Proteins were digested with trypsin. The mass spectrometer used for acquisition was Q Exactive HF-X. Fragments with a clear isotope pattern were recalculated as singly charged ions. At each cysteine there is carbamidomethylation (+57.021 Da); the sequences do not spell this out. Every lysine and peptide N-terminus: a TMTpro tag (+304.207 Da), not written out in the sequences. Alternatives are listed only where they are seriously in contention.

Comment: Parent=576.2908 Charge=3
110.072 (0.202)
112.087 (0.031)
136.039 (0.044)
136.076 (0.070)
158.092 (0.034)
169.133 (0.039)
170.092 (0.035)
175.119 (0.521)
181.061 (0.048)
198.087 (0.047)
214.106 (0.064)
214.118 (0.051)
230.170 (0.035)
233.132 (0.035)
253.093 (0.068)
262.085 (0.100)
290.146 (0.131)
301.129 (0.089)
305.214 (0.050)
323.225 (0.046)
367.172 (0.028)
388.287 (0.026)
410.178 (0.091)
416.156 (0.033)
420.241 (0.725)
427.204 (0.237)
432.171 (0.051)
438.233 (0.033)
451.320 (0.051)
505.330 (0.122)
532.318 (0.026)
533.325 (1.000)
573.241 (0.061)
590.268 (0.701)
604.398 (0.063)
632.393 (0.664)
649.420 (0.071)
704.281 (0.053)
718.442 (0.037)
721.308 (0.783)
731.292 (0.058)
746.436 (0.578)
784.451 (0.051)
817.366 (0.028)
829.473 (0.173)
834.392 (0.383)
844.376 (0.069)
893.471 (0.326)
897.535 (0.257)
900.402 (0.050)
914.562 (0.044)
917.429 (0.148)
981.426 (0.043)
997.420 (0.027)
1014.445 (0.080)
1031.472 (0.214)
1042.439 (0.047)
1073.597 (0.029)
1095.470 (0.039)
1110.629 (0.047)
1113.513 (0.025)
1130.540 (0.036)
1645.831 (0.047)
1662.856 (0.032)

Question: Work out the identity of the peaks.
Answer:
immonium H: 110.072
immonium R-NH3: 112.087
immonium Y: 136.076
y1-NH3: 158.092
y1: 175.119
y3 2+: 214.106
internal VN: 214.118
internal HD: 253.093
internal NM(+15.99): 262.085
y2: 290.146
internal YH: 301.129
cleaved tag: 305.214
y3-NH3: 410.178
internal YHD: 416.156
b1: 420.241
y3: 427.204
internal MYH: 432.171
a2: 505.330
b2: 533.325
y4-NH3: 573.241
y4: 590.268
a3: 604.398
b3: 632.393
y5-NH3: 704.281
a4: 718.442
y5: 721.308
b4: 746.436
y6-NH3: 817.366
b5-CH4SO: 829.473
y6: 834.392
b5: 893.471
y7-CH4SO: 917.429
y7: 981.426
y8-CH4SO: 1031.472
b7-CH4SO: 1073.597
y8: 1095.470
y9-CH4SO: 1130.540

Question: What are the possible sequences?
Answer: DIVNM(+15.99)LMYHDR
How sure: confident

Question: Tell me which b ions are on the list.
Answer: b1, b2, b3, b4 and b5.

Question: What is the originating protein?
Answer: Alpha-1,4 glucan phosphorylase (PYGM, A0A9F5J0H7), residues 686 to 696.

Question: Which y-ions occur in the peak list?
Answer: y1, y2, y3, y4, y5, y6, y7 and y8.

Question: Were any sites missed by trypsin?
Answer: The peptide contains none.